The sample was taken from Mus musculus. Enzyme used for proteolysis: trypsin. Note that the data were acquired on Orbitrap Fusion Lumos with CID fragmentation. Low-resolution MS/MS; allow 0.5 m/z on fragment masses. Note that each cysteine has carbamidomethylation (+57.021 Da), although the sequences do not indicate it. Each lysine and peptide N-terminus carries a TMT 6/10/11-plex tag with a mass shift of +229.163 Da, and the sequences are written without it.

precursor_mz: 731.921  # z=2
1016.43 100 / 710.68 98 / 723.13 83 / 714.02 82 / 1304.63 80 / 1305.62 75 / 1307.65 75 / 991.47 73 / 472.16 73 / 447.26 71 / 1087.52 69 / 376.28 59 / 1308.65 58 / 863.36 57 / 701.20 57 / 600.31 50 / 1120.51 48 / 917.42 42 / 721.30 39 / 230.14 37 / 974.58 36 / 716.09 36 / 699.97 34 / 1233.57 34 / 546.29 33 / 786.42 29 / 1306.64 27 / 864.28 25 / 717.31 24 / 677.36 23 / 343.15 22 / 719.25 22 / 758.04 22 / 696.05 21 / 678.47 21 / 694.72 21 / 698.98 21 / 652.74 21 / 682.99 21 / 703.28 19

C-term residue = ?
Residue: lysine (K).

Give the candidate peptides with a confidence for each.
LEQEGMVAK
Assignment confidence: confident, 99%

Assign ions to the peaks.
376.28 y_1 | 447.26 y_2 | 546.29 y_3 | 677.36 y_4 | 863.36 y_6 | 991.47 y_7 | 1120.51 y_8 | 343.15 b_1 | 472.16 b_2 | 600.31 b_3 | 786.42 b_5 | 917.42 b_6 | 1016.43 b_7 | 1087.52 b_8 | 723.13 p-18^2 | 864.28 y_6 isotope

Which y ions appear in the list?
y1, y2, y3, y4, y6, y7 and y8.

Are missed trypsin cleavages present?
No missed sites.